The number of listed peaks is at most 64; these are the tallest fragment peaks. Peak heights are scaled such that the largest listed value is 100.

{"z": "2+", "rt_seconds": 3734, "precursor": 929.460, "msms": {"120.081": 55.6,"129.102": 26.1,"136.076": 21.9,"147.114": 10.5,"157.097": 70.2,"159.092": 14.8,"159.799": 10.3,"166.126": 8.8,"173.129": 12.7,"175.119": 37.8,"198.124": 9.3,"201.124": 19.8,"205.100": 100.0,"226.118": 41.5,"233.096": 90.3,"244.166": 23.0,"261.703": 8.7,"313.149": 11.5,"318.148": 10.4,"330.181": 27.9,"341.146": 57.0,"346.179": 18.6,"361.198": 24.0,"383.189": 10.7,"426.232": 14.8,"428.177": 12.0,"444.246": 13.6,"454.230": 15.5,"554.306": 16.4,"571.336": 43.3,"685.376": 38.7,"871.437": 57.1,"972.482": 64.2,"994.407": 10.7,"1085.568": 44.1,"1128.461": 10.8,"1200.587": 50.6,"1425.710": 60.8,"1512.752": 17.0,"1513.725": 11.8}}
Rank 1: TMLSPQDLTGENPLWR (confidence 0.99)
Calculated mass: 1856.9091 Da
Backbone bonds with an ion: 11 of 15
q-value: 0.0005
Precursor neutral mass: 1856.905 Da
Peak annotations: 175.119 [y1], 361.198 [y2], 571.336 [y4], 685.376 [y5], 871.437 [y7], 972.482 [y8], 1085.568 [y9], 1200.587 [y10], 1425.710 [y12], 1512.752 [y13], 233.096 [b2], 346.179 [b3], 554.306 [y4-NH3], 205.100 [a2], 173.129 [internal LS-CO], 198.124 [internal PQ-CO], 201.124 [internal LS], 226.118 [internal PQ], 313.149 [internal SPQ], 341.146 [internal PQD], 426.232 [internal LSPQ], 428.177 [internal SPQD], 454.230 [internal PQDL], 159.092 [immonium W]

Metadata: Sample conditions: material: conidial surface peptides (trypsin shaving); medium: potato dextrose agar. Peptides were generated by digestion with trypsin. Source instrument: Q Exactive HF.